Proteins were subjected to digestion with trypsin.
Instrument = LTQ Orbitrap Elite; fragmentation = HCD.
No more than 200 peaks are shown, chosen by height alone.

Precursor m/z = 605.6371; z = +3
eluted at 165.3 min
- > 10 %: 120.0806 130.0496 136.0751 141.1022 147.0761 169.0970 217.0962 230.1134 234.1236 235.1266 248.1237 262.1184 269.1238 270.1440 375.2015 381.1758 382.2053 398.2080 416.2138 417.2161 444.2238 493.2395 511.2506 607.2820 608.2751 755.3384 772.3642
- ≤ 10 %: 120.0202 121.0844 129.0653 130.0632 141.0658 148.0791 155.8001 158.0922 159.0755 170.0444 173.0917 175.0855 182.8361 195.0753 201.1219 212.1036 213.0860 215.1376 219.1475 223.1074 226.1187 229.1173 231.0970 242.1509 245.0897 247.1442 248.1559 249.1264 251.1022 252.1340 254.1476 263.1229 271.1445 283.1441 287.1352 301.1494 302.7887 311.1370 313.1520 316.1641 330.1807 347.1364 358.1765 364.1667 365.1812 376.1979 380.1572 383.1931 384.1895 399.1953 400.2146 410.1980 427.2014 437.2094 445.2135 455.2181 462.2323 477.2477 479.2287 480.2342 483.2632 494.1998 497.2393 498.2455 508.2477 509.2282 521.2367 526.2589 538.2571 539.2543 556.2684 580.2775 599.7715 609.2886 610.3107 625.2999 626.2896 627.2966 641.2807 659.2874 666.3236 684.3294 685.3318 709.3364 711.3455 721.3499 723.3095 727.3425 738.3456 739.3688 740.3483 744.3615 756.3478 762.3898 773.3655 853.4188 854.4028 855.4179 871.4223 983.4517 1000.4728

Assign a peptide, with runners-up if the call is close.
NFLSYFVELGTQPATQ, probability 99%

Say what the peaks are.
120.0806: F immonium | 121.0844: F immonium isotope | 129.0653: y1-H2O | 130.0496: y1-NH3 | 136.0751: Y immonium | 141.0658: GT-H2O internal | 141.1022: PA-CO internal | 147.0761: y1 | 148.0791: y1 isotope | 159.0755: GT internal | 169.0970: PA internal | 173.0917: AT internal | 201.1219: LS internal | 219.1475: FV-CO internal | 223.1074: SY-CO internal | 226.1187: QP internal | 229.1173: VE internal | 230.1134: y2-H2O | 231.0970: y2-NH3 | 234.1236: a2 | 235.1266: a2 isotope | 245.0897: b2-NH3 | 247.1442: FV internal | 248.1237: y2 | 249.1264: y2 isotope | 251.1022: SY internal | 252.1340: PAT-H2O internal | 262.1184: b2 | 263.1229: b2 isotope | 269.1238: GTQ-H2O internal | 270.1440: PAT internal | 271.1445: PAT internal isotope | 283.1441: YF-CO internal | 287.1352: GTQ internal | 301.1494: y3-H2O | 311.1370: YF internal | 358.1765: b3-NH3 | 375.2015: b3 | 384.1895: GTQP internal | 398.2080: y4-H2O | 416.2138: y4 | 417.2161: y4 isotope | 444.2238: b4-H2O | 462.2323: b4 | 497.2393: SYFV internal | 498.2455: SYFV internal isotope | 511.2506: FLSY internal | 526.2589: y5-H2O | 607.2820: b5-H2O | 608.2751: b5-NH3 | 625.2999: b5 | 684.3294: y7-H2O | 685.3318: y7-H2O isotope | 755.3384: b6-NH3 | 756.3478: b6-NH3 isotope | 772.3642: b6 | 773.3655: b6 isotope | 853.4188: b7-H2O | 854.4028: b7-NH3 | 871.4223: b7 | 983.4517: b8-NH3 | 1000.4728: b8